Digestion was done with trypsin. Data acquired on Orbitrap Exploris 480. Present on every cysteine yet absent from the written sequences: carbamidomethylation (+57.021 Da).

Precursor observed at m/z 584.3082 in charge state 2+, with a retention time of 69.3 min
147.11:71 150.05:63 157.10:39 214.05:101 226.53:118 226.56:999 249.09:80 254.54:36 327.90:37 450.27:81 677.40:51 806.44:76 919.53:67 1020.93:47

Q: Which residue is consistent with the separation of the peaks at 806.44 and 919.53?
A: The gap comes to 113.09. The residue that fits is leucine or isoleucine (L/I), residue mass 113.08.

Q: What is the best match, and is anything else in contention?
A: TM(ox)LENIGFVK (secure)

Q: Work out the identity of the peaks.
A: 147.11: y1, 249.09: b2, 450.27: y4, 677.40: y6, 806.44: y7, 919.53: y8